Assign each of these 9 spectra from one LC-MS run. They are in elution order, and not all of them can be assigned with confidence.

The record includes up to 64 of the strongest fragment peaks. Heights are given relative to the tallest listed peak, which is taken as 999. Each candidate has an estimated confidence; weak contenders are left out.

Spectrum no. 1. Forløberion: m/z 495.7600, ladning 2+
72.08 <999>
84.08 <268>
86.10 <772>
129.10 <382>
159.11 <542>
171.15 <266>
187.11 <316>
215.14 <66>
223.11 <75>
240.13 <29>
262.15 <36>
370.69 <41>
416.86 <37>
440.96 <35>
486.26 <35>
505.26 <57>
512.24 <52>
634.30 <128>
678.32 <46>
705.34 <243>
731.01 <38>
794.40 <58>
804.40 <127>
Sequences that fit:
  SVVAEC(cam)LGR (prob. 90%)
Formula: C40H71N13O14S
Calculated monoisotopic mass: 989.4964 Da
Precursor mass error: +9.1 ppm
Bonds covered: 4 of 8
Interpreted peaks:
72.08 <999> immonium V
84.08 <268> unassigned
86.10 <772> immonium L/I
129.10 <382> unassigned
159.11 <542> a2
171.15 <266> unassigned
187.11 <316> b2
215.14 <66> unassigned
223.11 <75> unassigned
240.13 <29> unassigned
262.15 <36> unassigned
370.69 <41> unassigned
416.86 <37> unassigned
440.96 <35> unassigned
486.26 <35> b5
505.26 <57> y4
512.24 <52> unassigned
634.30 <128> y5
678.32 <46> unassigned
705.34 <243> y6
731.01 <38> unassigned
794.40 <58> unassigned
804.40 <127> y7

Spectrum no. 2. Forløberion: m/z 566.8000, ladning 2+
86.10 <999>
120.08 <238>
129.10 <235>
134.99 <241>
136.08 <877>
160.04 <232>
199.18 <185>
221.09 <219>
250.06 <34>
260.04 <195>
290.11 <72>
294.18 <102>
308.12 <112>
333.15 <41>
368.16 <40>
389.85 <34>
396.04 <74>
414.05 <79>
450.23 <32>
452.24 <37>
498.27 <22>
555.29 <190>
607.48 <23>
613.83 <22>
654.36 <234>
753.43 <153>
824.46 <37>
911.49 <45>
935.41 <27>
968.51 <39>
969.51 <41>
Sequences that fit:
  YGSAVVGGFFK selected as M+1 (prob. 90%)
Formula: C55H78N12O14
Calculated monoisotopic mass: 1130.5760 Da
Bonds covered: 8 of 10
Interpreted peaks:
86.10 <999> unassigned
120.08 <238> immonium F
129.10 <235> y1-H2O
134.99 <241> unassigned
136.08 <877> immonium Y
160.04 <232> unassigned
199.18 <185> unassigned
221.09 <219> b2
250.06 <34> unassigned
260.04 <195> unassigned
290.11 <72> b3-H2O
294.18 <102> y2
308.12 <112> b3
333.15 <41> unassigned
368.16 <40> unassigned
389.85 <34> unassigned
396.04 <74> unassigned
414.05 <79> unassigned
450.23 <32> unassigned
452.24 <37> unassigned
498.27 <22> y4
555.29 <190> y5
607.48 <23> unassigned
613.83 <22> unassigned
654.36 <234> y6
753.43 <153> y7
824.46 <37> y8
911.49 <45> y9
935.41 <27> unassigned
968.51 <39> y10
969.51 <41> y10 isotope

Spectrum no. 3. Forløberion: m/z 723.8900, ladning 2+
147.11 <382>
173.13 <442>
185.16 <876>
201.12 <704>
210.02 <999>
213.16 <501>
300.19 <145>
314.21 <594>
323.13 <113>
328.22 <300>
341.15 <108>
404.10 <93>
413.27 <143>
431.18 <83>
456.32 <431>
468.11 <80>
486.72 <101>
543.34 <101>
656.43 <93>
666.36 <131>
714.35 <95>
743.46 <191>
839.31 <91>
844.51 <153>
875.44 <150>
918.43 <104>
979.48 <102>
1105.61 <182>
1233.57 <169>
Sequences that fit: unassigned

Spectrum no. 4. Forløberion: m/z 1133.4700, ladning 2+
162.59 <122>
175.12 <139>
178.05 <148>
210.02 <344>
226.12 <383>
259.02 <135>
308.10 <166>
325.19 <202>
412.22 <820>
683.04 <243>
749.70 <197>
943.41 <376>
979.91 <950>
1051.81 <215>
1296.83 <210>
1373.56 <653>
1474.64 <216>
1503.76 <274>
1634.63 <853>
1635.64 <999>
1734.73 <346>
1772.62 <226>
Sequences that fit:
  FC(cam)PQVC(cam)TGGGC(cam)VC(cam)QEGFFR (prob. 90%)
Formula: C95H140N28O29S4
Calculated monoisotopic mass: 2264.9224 Da
Precursor mass error: +1.4 ppm
Bonds covered: 6 of 18
Interpreted peaks:
162.59 <122> unassigned
175.12 <139> y1
178.05 <148> unassigned
210.02 <344> unassigned
226.12 <383> internal PQ
259.02 <135> unassigned
308.10 <166> b2
325.19 <202> internal PQV
412.22 <820> unassigned
683.04 <243> unassigned
749.70 <197> unassigned
943.41 <376> y7
979.91 <950> y17++
1051.81 <215> unassigned
1296.83 <210> unassigned
1373.56 <653> y12
1474.64 <216> y13
1503.76 <274> unassigned
1634.63 <853> y14
1635.64 <999> unassigned
1734.73 <346> unassigned
1772.62 <226> unassigned

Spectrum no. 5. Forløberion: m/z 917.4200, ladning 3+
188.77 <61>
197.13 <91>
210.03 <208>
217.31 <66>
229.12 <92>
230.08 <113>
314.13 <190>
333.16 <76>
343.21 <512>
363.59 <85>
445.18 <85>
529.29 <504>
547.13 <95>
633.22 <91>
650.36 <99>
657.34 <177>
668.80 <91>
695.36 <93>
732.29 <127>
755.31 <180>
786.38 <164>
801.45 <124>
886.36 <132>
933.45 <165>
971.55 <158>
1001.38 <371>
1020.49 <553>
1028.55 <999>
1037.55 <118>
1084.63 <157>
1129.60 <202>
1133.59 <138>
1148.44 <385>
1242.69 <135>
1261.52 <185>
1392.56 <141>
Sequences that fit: no peptide assigned

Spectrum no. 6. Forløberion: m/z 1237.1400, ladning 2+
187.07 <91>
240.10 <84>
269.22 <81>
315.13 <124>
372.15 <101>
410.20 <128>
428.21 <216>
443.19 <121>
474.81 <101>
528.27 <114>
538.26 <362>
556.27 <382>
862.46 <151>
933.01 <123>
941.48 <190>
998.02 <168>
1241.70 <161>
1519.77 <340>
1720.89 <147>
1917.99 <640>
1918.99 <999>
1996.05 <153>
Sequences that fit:
  LGEQGAPTSISNQLRDTLIESML (prob. 60%)
  something else (prob. 40%)
Interpreted peaks:
187.07 <91> internal GE
240.10 <84> unassigned
269.22 <81> unassigned
315.13 <124> internal GEQ
372.15 <101> internal GEQG
410.20 <128> b4-H2O
428.21 <216> b4
443.19 <121> unassigned
474.81 <101> unassigned
528.27 <114> a6
538.26 <362> b6-H2O
556.27 <382> b6
862.46 <151> unassigned
933.01 <123> unassigned
941.48 <190> b18++
998.02 <168> b19++
1241.70 <161> unassigned
1519.77 <340> y13
1720.89 <147> unassigned
1917.99 <640> y17
1918.99 <999> y17 isotope
1996.05 <153> unassigned

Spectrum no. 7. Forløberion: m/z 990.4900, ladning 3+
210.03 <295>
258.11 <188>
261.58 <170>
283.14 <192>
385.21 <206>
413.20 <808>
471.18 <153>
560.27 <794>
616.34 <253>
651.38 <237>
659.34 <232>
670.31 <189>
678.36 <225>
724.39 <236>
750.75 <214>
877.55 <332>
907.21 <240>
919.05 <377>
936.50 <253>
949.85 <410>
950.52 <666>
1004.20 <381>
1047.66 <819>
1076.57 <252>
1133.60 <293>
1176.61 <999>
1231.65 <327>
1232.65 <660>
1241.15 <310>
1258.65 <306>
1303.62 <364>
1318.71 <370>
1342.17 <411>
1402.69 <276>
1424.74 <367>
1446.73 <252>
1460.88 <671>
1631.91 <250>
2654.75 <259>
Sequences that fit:
  ASENSESNDAELFDGDKIAVLIVTYIR (prob. 60%)
  something else (prob. 40%)
Interpreted peaks:
210.03 <295> unassigned
258.11 <188> unassigned
261.58 <170> unassigned
283.14 <192> unassigned
385.21 <206> unassigned
413.20 <808> unassigned
471.18 <153> b5-H2O
560.27 <794> unassigned
616.34 <253> unassigned
651.38 <237> y5
659.34 <232> unassigned
670.31 <189> unassigned
678.36 <225> unassigned
724.39 <236> unassigned
750.75 <214> unassigned
877.55 <332> y7
907.21 <240> unassigned
919.05 <377> unassigned
936.50 <253> unassigned
949.85 <410> unassigned
950.52 <666> unassigned
1004.20 <381> unassigned
1047.66 <819> y9
1076.57 <252> unassigned
1133.60 <293> unassigned
1176.61 <999> y21++
1231.65 <327> unassigned
1232.65 <660> unassigned
1241.15 <310> y22++
1258.65 <306> unassigned
1303.62 <364> unassigned
1318.71 <370> unassigned
1342.17 <411> unassigned
1402.69 <276> unassigned
1424.74 <367> unassigned
1446.73 <252> unassigned
1460.88 <671> y13
1631.91 <250> unassigned
2654.75 <259> unassigned

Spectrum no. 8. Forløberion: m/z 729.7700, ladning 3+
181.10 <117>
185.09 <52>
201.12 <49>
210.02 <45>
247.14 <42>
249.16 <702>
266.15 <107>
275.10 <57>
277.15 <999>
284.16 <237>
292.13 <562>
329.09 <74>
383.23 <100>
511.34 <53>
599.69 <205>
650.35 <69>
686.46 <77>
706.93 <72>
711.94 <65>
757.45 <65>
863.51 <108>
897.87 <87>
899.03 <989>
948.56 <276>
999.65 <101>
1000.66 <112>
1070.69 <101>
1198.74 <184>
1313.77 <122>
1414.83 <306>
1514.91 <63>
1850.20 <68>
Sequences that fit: no peptide assigned

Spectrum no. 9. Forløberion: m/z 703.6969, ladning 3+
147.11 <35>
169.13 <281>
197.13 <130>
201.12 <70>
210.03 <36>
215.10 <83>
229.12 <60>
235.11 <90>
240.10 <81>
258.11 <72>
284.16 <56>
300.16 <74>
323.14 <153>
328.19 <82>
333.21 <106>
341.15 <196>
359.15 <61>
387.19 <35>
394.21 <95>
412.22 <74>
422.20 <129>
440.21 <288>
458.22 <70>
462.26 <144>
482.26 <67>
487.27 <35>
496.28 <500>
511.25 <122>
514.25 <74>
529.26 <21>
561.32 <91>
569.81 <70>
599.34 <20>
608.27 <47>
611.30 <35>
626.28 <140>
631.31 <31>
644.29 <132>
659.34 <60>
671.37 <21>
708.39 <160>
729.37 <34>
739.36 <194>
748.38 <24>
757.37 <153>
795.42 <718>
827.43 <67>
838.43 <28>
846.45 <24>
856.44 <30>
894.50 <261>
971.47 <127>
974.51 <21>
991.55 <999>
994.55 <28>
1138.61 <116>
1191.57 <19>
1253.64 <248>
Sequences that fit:
  EQTVADLVDFPVSFVESVK (prob. 99%)
Formula: C96H149N21O32
Calculated monoisotopic mass: 2108.0678 Da
Precursor mass error: +0.5 ppm
Bonds covered: 16 of 18
Interpreted peaks:
147.11 <35> y1
169.13 <281> internal PV-CO
197.13 <130> internal PV
201.12 <70> internal TV
210.03 <36> unassigned
215.10 <83> internal VD
229.12 <60> internal DL
235.11 <90> internal SF
240.10 <81> b2-H2O
258.11 <72> b2
284.16 <56> internal PVS
300.16 <74> internal ADL
323.14 <153> unassigned
328.19 <82> internal DLV
333.21 <106> y3
341.15 <196> b3-H2O
359.15 <61> b3
387.19 <35> internal TVAD
394.21 <95> unassigned
412.22 <74> unassigned
422.20 <129> unassigned
440.21 <288> b4-H2O
458.22 <70> b4
462.26 <144> y4
482.26 <67> unassigned
487.27 <35> y9-H2O++
496.28 <500> y9++
511.25 <122> b5-H2O
514.25 <74> unassigned
529.26 <21> b5
561.32 <91> y5
569.81 <70> y10++
599.34 <20> unassigned
608.27 <47> unassigned
611.30 <35> unassigned
626.28 <140> b6-H2O
631.31 <31> unassigned
644.29 <132> b6
659.34 <60> internal PVSFVE
671.37 <21> unassigned
708.39 <160> y6
729.37 <34> unassigned
739.36 <194> b7-H2O
748.38 <24> unassigned
757.37 <153> b7
795.42 <718> y7
827.43 <67> unassigned
838.43 <28> b8-H2O
846.45 <24> unassigned
856.44 <30> b8
894.50 <261> y8
971.47 <127> b9
974.51 <21> y9-NH3
991.55 <999> y9
994.55 <28> unassigned
1138.61 <116> y10
1191.57 <19> unassigned
1253.64 <248> y11

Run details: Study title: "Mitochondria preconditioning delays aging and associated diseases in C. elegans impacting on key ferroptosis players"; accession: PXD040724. Origin (species): Caenorhabditis elegans. Sample conditions: material: whole worms; extract: tryptic digest of worm lysate. Protein cleavage by trypsin. Source instrument: Q Exactive.